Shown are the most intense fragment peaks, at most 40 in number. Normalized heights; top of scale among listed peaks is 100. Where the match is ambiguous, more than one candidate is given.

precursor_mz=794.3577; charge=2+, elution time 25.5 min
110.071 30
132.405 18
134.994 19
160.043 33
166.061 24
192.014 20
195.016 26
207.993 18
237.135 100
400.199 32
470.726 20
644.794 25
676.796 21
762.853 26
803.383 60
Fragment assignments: 110.071 [imm. H], 237.135 [b2], 400.199 [b3], 470.726 [y9++], 803.383 [y8]
Peptide call: VHYM[+15.9949]THGANNNSAR
ID confidence: 90%
Calculated monoisotopic mass: 1586.7008 Da
Precursor mass error: +0.0 ppm
Matched intensity: 51%
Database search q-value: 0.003
Protein match: Sal-like protein 4 (Sall4, Q8BX22)
Location: 925-938
Observed mass: 1586.701 Da

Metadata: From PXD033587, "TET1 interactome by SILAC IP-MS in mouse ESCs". Material from Mus musculus was analysed. Sample details: material: embryonic stem cells; silac mix: Tet1 FLAG IP (light) vs empty vector IP (heavy). Proteolytic enzyme: trypsin. Instrument: LTQ Orbitrap Velos; fragmentation: HCD.